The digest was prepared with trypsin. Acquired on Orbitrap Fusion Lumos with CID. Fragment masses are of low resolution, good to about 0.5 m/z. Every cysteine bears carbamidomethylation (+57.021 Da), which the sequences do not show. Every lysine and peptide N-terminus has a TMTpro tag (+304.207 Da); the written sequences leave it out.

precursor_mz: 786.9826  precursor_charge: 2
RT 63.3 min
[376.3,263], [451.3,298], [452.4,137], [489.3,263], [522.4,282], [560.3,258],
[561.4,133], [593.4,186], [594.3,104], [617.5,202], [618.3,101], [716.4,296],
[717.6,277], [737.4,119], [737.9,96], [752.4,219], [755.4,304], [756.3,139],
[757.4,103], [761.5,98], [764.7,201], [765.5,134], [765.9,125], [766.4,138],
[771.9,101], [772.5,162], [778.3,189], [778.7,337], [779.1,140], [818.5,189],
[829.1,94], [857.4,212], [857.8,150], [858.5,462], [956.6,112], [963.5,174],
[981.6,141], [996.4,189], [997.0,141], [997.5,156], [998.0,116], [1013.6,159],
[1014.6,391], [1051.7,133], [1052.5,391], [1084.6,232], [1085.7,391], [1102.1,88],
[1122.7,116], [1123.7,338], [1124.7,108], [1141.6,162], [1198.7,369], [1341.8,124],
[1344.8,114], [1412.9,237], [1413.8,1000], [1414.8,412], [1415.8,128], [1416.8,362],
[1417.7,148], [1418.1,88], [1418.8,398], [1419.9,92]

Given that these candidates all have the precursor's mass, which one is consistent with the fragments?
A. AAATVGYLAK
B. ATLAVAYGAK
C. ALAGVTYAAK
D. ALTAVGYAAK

Chosen: C (ALAGVTYAAK). Counting the matched b and y ions gives 5 for A, 5 for B, 15 for C and 9 for D.

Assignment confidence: 0.99
Annotated peaks: y1 at 451.3 | y2 at 522.4 | y3 at 593.4 | y5 at 857.4 | y6 at 956.6 | y7 at 1013.6 | y8 at 1084.6 | b1 at 376.3 | b2 at 489.3 | b3 at 560.3 | b4 at 617.5 | b5 at 716.4 | b8 at 1051.7 | b9 at 1122.7